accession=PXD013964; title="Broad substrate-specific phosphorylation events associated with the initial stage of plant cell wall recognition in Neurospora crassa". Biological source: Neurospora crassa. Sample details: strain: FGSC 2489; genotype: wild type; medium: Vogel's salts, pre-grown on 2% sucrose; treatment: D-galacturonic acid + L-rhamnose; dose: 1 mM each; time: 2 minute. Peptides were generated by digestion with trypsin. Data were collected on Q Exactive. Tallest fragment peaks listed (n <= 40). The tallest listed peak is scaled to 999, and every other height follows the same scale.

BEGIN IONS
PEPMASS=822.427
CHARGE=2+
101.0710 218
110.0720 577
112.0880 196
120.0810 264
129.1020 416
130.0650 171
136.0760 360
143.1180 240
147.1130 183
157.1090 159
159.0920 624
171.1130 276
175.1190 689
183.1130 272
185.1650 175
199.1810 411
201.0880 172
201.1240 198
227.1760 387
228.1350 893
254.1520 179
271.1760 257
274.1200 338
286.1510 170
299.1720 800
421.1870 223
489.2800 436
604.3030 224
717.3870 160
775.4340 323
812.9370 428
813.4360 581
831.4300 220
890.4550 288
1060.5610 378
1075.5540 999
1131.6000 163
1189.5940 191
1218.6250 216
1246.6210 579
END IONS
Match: GAVAVGNPFNLDVTNR - 99%
Mods: none | Molecular formula: C71H114N22O23 | Observed mass: 1642.839 Da
Marked peaks: 1075.5540 y9 | 228.1350 b3 | 299.1720 b4 | 175.1190 y1 | 813.4360 b9 | 1246.6210 y11 | 489.2800 y4 | 171.1130 AV internal | 183.1130 VT-18 internal | 120.0810 immonium F | 271.1760 a4 | 143.1180 AV-28 internal | 604.3030 y5 | 831.4300 y7 | 101.0710 a2 | 201.1240 VT internal | 112.0880 immonium R-17 | 1189.5940 y10 | 717.3870 y6 | 157.1090 y1-18